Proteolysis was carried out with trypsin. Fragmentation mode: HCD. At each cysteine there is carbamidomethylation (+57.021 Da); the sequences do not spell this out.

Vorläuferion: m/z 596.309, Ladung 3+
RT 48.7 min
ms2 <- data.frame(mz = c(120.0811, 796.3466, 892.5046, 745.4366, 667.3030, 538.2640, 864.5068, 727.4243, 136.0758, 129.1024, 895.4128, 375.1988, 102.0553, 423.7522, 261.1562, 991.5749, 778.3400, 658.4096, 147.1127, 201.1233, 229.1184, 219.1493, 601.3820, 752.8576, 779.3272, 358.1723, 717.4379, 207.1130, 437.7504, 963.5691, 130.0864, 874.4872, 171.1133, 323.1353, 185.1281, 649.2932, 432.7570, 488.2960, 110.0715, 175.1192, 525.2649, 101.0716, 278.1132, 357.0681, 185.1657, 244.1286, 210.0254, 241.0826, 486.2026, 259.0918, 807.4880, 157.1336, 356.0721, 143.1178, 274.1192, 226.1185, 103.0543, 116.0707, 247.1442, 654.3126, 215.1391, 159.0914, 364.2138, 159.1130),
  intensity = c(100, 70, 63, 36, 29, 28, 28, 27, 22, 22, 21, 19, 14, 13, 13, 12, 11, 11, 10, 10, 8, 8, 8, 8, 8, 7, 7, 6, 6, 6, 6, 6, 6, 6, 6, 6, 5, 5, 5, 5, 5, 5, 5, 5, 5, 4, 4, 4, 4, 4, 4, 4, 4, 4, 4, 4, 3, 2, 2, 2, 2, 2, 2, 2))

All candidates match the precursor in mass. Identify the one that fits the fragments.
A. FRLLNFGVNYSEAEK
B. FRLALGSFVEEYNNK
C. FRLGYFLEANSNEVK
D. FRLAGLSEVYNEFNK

FRLALGSFVEEYNNK (B). b and y ions that find a matching peak: 1 for A, 13 for B, 1 for C and 7 for D.

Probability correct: 0.99
Identified fragments: 147.1127 y1, 261.1562 y2, 375.1988 y3, 538.2640 y4, 667.3030 y5, 796.3466 y6, 895.4128 y7, 488.2960 b4, 601.3820 b5, 658.4096 b6, 745.4366 b7, 892.5046 b8, 991.5749 b9, 129.1024 y1-H2O, 130.0864 y1-NH3, 244.1286 y2-NH3, 358.1723 y3-NH3, 649.2932 y5-H2O, 778.3400 y6-H2O, 779.3272 y6-NH3, 727.4243 b7-H2O, 364.2138 b7-H2O++, 874.4872 b8-H2O, 437.7504 b8-H2O++, 717.4379 a7, 864.5068 a8, 143.1178 internal LG-CO, 157.1336 internal LA-CO, 171.1133 internal LG, 185.1281 internal LA, 201.1233 internal VE-CO, 219.1493 internal FV-CO, 229.1184 internal VE, 241.0826 internal EE-H2O, 247.1442 internal FV, 259.0918 internal EE, 278.1132 internal YN, 102.0553 E immonium, 120.0811 F immonium, 136.0758 Y immonium